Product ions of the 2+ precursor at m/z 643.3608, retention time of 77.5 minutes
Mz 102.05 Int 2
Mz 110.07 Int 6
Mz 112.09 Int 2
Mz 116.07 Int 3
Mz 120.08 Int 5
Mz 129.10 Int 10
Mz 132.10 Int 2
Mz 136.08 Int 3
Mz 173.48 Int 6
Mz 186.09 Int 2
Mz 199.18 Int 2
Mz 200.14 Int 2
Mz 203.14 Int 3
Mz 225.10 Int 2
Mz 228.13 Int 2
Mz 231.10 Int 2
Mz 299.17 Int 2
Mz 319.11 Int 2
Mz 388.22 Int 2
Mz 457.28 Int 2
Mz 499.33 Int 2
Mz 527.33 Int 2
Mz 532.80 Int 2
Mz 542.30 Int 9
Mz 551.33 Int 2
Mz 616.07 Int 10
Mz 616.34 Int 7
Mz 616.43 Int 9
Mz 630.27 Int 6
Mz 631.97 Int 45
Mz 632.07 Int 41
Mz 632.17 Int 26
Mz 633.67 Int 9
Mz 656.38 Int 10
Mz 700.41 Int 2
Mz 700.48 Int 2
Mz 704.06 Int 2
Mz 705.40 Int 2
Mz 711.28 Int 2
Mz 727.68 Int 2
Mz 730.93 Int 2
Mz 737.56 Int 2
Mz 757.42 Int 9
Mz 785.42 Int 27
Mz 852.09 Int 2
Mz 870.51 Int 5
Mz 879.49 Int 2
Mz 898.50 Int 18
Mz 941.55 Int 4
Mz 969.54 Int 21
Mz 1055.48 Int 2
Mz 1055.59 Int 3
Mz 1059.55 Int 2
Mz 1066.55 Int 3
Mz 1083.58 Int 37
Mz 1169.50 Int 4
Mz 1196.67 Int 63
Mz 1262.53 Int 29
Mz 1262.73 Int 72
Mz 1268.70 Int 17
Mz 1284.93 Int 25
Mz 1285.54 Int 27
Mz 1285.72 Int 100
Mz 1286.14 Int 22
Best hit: RLGTVEELANLA (confident, 99%)
Calculated mass: 1284.7038 Da
Matched intensity: 43%
Bond coverage: 7 of 11
Protein match: 2,4-dienoyl-CoA reductase [(3E)-enoyl-CoA-producing], mitochondrial (DECR1, Q16698)
Precursor neutral mass: 1284.707 Da
Explained peaks: imm E 102.05, imm R-17 112.09, y2 203.14, y3-18 299.17, y4 388.22, a5 499.33, b5 527.33, b10^2 542.30, b6 656.38, a7 757.42, b7 785.42, a8 870.51, b8 898.50, a9 941.55, b9 969.54, a10 1055.59, b10-17 1066.55, b10 1083.58, b11 1196.67, parent 1285.72

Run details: The sample originates from Homo sapiens. Which protease was used? None; the peptides were measured undigested. The mass spectrometer used for acquisition was Orbitrap Fusion.